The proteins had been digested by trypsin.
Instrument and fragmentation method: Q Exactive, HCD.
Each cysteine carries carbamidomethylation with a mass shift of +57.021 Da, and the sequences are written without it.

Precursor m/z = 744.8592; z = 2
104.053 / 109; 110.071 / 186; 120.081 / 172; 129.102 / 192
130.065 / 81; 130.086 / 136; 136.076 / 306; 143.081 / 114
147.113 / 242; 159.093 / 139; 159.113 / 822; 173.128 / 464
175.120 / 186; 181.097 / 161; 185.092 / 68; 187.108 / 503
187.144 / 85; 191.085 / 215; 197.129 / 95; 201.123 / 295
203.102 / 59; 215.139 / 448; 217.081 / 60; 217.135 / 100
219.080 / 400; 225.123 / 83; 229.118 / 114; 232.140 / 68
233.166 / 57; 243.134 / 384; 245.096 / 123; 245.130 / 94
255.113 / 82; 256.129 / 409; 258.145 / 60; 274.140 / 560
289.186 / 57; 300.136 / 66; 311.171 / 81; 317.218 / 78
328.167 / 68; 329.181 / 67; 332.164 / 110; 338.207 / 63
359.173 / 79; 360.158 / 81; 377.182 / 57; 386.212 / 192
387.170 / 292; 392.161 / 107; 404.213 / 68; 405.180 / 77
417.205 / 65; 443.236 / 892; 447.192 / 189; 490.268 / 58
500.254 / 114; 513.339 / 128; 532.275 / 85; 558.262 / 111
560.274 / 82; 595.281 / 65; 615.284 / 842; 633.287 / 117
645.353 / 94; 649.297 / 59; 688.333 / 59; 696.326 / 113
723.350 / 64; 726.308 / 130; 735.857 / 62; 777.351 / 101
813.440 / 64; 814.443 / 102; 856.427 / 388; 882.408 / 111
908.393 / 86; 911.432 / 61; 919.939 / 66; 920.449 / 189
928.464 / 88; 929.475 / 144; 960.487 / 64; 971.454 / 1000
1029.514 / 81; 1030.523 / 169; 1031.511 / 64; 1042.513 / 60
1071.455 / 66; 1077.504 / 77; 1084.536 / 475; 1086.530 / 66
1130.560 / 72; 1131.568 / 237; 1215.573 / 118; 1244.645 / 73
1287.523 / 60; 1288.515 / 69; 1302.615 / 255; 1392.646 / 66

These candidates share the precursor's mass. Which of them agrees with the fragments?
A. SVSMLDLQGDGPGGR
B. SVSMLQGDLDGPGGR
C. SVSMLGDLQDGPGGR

The answer is SVSMLDLQGDGPGGR, option A. Ion matches (b and y): 15 for A, 12 for B and 12 for C.

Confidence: high
Fragment annotation:
971.45 y10
443.24 y5
615.28 y7
159.11 a2
274.14 b3
187.11 b2
1084.54 y11
256.13 b3-H2O
219.08 internal SM
856.43 y9
201.12 internal LD-CO
387.17 b4-H2O
1302.62 y13
191.09 internal SM-CO
386.21 y4
447.19 internal SMLD
175.12 y1
1215.57 y12
633.29 b6
229.12 internal LD
500.25 b5-H2O
558.26 y6
332.16 internal SML
104.05 imm(M)
217.14 internal ML-CO
245.13 internal ML
360.16 internal MLD
405.18 b4
232.14 y2
735.86 precursor-H2O 2+
377.18 a4